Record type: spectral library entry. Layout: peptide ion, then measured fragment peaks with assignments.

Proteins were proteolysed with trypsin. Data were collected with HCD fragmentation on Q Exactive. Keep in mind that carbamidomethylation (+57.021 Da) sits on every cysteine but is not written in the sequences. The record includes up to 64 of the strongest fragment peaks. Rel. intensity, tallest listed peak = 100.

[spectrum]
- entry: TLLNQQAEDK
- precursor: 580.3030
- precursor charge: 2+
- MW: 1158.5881
M/Z, Relative intensity %, Ion
84.045, 15, E-H2O immonium
84.081, 35, K-NH3 immonium
86.097, 67, L/I immonium
101.071, 31, Q immonium
102.056, 7, E immonium
105.066, 20, 
110.072, 17, 
113.071, 10, 
120.081, 10, 
129.102, 74, y1-H2O
130.086, 16, y1-NH3
136.076, 15, 
141.102, 15, 
143.118, 14, 
147.113, 26, y1
159.077, 12, 
161.074, 18, 
169.097, 20, 
171.076, 7, 
171.113, 6, 
173.092, 10, 
175.119, 28, 
181.061, 7, 
186.123, 14, 
187.144, 100, a2
193.097, 9, 
197.129, 12, b2-H2O
200.103, 6, 
201.087, 7, 
204.134, 30, 
214.155, 34, 
215.139, 52, b2
216.098, 34, 
240.135, 12, 
242.150, 13, 
258.145, 16, 
262.138, 11, y2
274.158, 28, 
286.139, 8, 
302.153, 7, 
327.166, 24, 
403.203, 7, 
459.725, 10, 
462.220, 7, y4
473.238, 7, y8++
516.252, 8, 
538.334, 6, 
557.296, 8, 
571.286, 14, 
572.264, 9, y5-H2O
577.282, 7, 
602.359, 12, 
673.366, 6, 
697.323, 10, 
704.372, 7, 
718.327, 8, 
762.374, 8, 
832.378, 33, y7
859.413, 6, 
870.329, 6, 
873.501, 11, 
918.463, 17, 
919.484, 11, 
945.464, 45, y8
Confidence: near certain, 99%

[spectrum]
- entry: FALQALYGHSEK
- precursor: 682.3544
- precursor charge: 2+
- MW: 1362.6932
M/Z, Relative intensity %, Ion
96.775, 14, 
98.097, 5, 
101.071, 12, Q immonium
120.081, 39, F immonium
129.102, 13, y1-H2O
130.086, 6, y1-NH3
131.118, 11, 
143.118, 55, 
144.102, 27, 
147.113, 12, y1
157.134, 6, int AL-CO
175.118, 6, 
185.128, 6, int AL
191.118, 40, a2
199.144, 24, 
200.103, 6, int QA
219.113, 96, b2
226.155, 11, 
227.139, 21, 
242.150, 33, int LQ
244.165, 20, 
245.149, 5, 
272.160, 14, 
275.207, 6, 
287.175, 10, 
290.150, 6, 
300.118, 6, 
313.186, 21, int ALQ
332.197, 28, b3
341.182, 5, 
349.223, 13, 
363.188, 15, y3
384.224, 7, int ALQA
401.177, 5, 
403.234, 5, 
460.256, 9, b4
482.233, 6, y4-H2O
486.268, 5, 
500.246, 10, y4
507.754, 14, y9-H2O++
508.248, 18, y9-NH3++
514.268, 7, b5-NH3
516.758, 6, y9++
528.229, 7, 
531.289, 11, b5
555.781, 9, 
557.267, 37, y5
573.302, 22, y10++
608.818, 7, y11++
673.347, 7, parent-H2O++
673.840, 6, parent-NH3++
720.330, 58, y6
833.415, 50, y7
859.489, 8, 
863.440, 5, 
886.455, 28, 
904.451, 100, y8
958.555, 6, 
1014.505, 8, y9-H2O
1015.486, 29, y9-NH3
1032.510, 40, y9
1090.543, 6, 
1116.610, 5, 
1145.594, 17, y10
Confidence: near certain, 99%

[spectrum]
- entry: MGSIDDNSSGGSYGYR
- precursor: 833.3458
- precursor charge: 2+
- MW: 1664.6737
M/Z, Relative intensity %, Ion
129.102, 15, 
130.050, 18, 
147.076, 42, 
173.128, 16, int SI-CO
175.119, 48, y1
189.069, 18, b2
201.124, 17, int SI
218.113, 15, 
229.118, 6, int ID
258.090, 35, b3-H2O
261.126, 10, 
276.101, 55, b3
305.144, 5, 
312.155, 12, 
325.150, 12, 
330.166, 17, 
338.182, 12, y2
343.177, 17, 
361.190, 24, 
371.176, 12, b4-H2O
373.172, 6, int GSID
395.204, 23, y3
429.234, 25, 
437.233, 19, 
487.252, 33, 
504.212, 15, b5
518.225, 45, 
558.265, 15, y4
560.263, 6, 
576.334, 6, 
601.226, 5, b6-H2O
616.312, 6, 
619.238, 10, b6
659.319, 20, 
675.339, 5, 
676.343, 14, 
687.344, 5, 
702.320, 15, y6
759.342, 56, y7
772.357, 11, 
773.373, 6, 
788.410, 5, 
814.421, 23, 
815.365, 43, 
816.330, 11, 
816.428, 12, 
822.410, 12, 
824.341, 17, parent-H2O++
846.373, 58, y8
873.458, 32, 
874.434, 41, 
890.423, 11, 
891.427, 12, 
904.446, 10, 
933.404, 51, y9
960.964, 23, 
975.464, 10, 
1047.448, 37, y10
1076.523, 18, 
1162.476, 43, y11
1204.584, 6, 
1260.492, 6, 
1277.505, 100, y12
1305.617, 11, 
Confidence: near certain, 99%

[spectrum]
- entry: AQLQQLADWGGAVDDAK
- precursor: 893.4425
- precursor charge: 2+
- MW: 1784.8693
M/Z, Relative intensity %, Ion
122.723, 5, 
129.102, 7, y1-H2O
130.086, 4, y1-NH3
147.113, 9, y1
166.050, 4, 
175.119, 6, 
183.076, 18, b2-NH3
200.103, 100, b2
218.150, 17, y2
225.124, 5, 
240.098, 6, 
242.150, 26, int QL
257.124, 11, int QQ
268.165, 4, 
296.161, 5, b3-NH3
311.135, 4, 
313.187, 41, b3
328.160, 5, 
330.213, 9, 
333.176, 11, y3
353.181, 16, 
370.208, 28, int QLQ
424.219, 15, b4-NH3
441.245, 24, b4
448.203, 28, y4
458.273, 7, 
481.239, 5, 
483.291, 6, int LQQL
537.298, 4, 
539.243, 5, 
547.272, 15, y5
552.278, 12, b5-NH3
554.333, 8, 
569.305, 18, b5
582.303, 12, 
618.307, 8, y6
657.298, 4, 
665.362, 12, b6-NH3
675.331, 22, y7
682.389, 17, b6
697.332, 4, 
728.345, 11, y14-H2O++
732.352, 63, y8
753.427, 7, b7
785.383, 4, y15-NH3++
831.457, 6, 
868.453, 5, b8
884.442, 4, parent-H2O++
884.933, 4, parent-NH3++
887.340, 4, 
918.431, 56, y9
1033.457, 58, y10
1040.489, 8, 
1054.532, 4, b9
1086.481, 4, y11-H2O
1104.495, 95, y11
1170.523, 4, 
1217.579, 59, y12
1327.620, 7, y13-H2O
1328.615, 26, y13-NH3
1345.639, 29, y13
1456.669, 14, y14-NH3
1473.696, 14, y14
1586.781, 13, y15
Confidence: near certain, 99%